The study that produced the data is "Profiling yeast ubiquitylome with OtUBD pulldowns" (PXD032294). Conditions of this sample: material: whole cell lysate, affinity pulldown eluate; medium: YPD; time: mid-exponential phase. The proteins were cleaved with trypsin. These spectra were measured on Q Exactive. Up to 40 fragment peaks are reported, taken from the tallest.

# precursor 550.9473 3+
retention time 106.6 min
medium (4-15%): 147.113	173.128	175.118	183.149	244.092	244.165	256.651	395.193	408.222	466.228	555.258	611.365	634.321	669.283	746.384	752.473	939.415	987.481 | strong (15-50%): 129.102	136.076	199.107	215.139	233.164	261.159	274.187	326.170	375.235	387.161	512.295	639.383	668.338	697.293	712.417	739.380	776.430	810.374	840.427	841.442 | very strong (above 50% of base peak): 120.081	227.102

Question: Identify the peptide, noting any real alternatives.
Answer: RDDYFLETVHSLR (99%)

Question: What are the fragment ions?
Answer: immonium F (120.081) | immonium Y (136.076) | y1 (175.118) | y4++ (256.651) | y3 (375.235) | b3 (387.161) | y4 (512.295) | y5 (611.365) | b5 (697.293) | y6 (712.417) | b6 (810.374) | y7 (841.442) | b7 (939.415)

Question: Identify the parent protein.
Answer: Oxysterol-binding protein homolog 2 (OSH2, Q12451), residues 161 to 173.